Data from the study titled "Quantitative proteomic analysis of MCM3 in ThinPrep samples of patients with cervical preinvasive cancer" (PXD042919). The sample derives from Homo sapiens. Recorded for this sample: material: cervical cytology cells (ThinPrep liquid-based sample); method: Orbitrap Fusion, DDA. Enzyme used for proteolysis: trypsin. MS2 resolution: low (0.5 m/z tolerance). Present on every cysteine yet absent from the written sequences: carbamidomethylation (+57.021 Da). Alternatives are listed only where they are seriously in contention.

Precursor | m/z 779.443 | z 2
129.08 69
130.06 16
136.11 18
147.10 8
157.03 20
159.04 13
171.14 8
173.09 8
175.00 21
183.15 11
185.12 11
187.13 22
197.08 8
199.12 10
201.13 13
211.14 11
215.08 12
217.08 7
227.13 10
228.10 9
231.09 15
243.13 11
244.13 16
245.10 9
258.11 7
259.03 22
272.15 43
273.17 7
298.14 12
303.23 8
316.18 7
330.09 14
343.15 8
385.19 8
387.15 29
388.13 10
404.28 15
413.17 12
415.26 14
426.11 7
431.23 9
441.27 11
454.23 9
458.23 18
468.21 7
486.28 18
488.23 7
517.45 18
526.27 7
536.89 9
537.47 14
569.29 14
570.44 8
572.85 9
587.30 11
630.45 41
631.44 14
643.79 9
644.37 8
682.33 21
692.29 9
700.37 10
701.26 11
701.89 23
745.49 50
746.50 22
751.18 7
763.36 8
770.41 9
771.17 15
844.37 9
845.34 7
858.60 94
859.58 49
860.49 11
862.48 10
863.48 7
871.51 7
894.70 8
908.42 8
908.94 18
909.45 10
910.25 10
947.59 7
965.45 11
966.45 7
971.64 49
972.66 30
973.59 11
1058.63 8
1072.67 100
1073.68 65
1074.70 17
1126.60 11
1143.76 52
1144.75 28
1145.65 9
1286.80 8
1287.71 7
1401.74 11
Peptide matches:
- GVDE(+14.02)ATIIDILTKR - probable
Elemental formula: C68H120N18O23
Share of listed intensity explained: 58%
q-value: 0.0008
Taxon: Homo sapiens
Labelled peaks: a2 (129.08); b2 (157.03); y1 (175.00); a3 (244.13); b3 (272.15); y2 (303.23); y3 (404.28); b4 (415.26); a5 (458.23); b5-H2O (468.21); b5 (486.28); y4 (517.45); y9²⁺ (536.89); b6-H2O (569.29); b6 (587.30); y5 (630.45); y5 iso1 (631.44); b7-H2O (682.33); b7 (700.37); y6 (745.49); y6 iso1 (746.50); y13²⁺ (751.18); precursor-H2O²⁺ (770.41); y7 (858.60); y7 iso1 (859.58); y8 (971.64); y8 iso1 (972.66); y9 (1072.67); y9 iso1 (1073.68); y10 (1143.76); y10 iso1 (1144.75); y11 (1286.80); y11 iso1 (1287.71); y12 (1401.74)